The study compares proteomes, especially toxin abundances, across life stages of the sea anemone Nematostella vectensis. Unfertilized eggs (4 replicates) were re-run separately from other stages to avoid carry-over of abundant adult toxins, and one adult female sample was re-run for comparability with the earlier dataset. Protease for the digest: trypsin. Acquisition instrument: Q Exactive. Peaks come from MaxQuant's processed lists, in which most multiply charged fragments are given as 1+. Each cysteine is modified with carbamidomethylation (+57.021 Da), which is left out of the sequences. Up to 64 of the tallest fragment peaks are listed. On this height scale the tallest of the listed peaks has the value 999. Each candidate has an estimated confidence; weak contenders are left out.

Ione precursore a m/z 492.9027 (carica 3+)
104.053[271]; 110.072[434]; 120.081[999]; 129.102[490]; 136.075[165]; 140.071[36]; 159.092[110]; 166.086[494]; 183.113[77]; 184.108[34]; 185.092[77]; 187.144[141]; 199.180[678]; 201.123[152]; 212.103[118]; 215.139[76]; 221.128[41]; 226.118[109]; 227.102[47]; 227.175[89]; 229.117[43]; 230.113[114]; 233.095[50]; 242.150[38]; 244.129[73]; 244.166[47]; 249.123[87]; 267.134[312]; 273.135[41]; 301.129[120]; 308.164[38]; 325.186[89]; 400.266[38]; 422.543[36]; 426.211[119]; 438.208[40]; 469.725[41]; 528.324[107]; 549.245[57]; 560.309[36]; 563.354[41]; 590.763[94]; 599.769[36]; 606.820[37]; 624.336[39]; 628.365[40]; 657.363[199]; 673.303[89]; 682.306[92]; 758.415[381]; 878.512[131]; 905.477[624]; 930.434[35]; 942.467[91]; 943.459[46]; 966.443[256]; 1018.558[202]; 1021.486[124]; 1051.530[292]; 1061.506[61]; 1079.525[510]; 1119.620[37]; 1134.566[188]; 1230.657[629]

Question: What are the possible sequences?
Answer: LDKDGLHYHMTF
ID confidence: 99%

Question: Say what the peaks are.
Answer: 104.05 imm M | 110.07 imm H | 120.08 imm F | 136.08 imm Y | 166.09 y1 | 201.12 a2 | 229.12 b2 | 249.12 y2-H2O | 267.13 y2 | 624.34 b6-H2O | 673.30 y11-H2O^2 | 682.31 y11^2 | 930.43 y7-H2O | 942.47 b8 | 1051.53 a9 | 1061.51 b9-H2O | 1079.53 b9

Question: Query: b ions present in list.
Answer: b2, b8 and b9.